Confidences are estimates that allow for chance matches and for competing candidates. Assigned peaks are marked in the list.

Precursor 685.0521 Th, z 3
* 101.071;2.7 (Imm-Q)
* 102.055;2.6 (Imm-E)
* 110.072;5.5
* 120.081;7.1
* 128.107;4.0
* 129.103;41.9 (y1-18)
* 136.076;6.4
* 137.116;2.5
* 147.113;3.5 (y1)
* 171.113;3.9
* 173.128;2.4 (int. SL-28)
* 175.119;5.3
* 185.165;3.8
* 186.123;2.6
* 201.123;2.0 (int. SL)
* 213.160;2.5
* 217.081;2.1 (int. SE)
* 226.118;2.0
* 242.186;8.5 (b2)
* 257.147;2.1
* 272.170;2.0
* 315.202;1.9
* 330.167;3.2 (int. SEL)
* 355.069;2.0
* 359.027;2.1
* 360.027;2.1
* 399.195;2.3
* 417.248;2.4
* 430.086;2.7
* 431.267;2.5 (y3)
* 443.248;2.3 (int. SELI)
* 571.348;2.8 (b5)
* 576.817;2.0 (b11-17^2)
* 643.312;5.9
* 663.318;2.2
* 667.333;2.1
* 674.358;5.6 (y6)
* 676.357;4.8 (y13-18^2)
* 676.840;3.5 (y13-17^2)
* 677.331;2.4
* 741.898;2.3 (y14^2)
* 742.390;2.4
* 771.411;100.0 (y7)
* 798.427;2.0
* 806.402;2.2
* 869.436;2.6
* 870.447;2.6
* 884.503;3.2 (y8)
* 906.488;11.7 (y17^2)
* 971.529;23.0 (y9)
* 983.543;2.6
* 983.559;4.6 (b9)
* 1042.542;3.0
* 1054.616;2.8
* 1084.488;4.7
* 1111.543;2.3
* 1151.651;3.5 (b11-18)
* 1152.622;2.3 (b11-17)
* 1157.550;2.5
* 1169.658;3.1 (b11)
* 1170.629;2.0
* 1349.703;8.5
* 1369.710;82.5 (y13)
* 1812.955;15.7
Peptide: LKSELIANNVSLPGGEQRK
ID confidence: 0.99
Next best: none in contention
Observed mass: 2052.134 Da | Residues the ladder does not order: L1-K2, S3-L5, A7-N9, G14-E16, Q17-R18

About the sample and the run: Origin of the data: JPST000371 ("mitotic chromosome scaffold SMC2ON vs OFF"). The sample comes from Gallus gallus. Mitotic chromosome scaffolds isolated from SILAC-labelled cells with SMC2 on or off, mixed, digested and analysed by LC-MS/MS with HCD on an LTQ Orbitrap Velos. Sample conditions: material: mitotic chromosome scaffold; silac mix: SMC2 on versus SMC2 off. Digestion: trypsin. Instrument used: LTQ Orbitrap Velos.